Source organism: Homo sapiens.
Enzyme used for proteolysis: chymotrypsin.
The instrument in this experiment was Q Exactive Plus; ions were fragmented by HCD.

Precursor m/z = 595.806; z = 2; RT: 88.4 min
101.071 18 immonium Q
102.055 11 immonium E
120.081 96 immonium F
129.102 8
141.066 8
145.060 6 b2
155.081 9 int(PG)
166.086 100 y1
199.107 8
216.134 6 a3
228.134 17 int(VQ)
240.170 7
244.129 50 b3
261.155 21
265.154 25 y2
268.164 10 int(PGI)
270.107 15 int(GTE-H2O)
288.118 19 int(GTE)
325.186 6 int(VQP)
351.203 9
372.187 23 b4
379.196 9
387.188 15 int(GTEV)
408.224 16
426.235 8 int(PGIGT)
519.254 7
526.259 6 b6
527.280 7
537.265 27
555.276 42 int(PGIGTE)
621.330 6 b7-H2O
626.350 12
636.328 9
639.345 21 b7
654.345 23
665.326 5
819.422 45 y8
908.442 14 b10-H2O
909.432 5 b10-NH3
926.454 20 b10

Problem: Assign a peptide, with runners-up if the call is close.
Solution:
- SGVQPGIGTEVF, probability 0.99

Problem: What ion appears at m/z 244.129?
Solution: m/z 244.129 is assigned as b3, that is, the first 3 residues (SGV), charge 1+.

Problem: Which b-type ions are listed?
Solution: b2, b3, b4, b6, b7 and b10.

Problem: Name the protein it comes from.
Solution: Heterogeneous nuclear ribonucleoprotein R (HNRNPR, O43390), residues 157 to 168.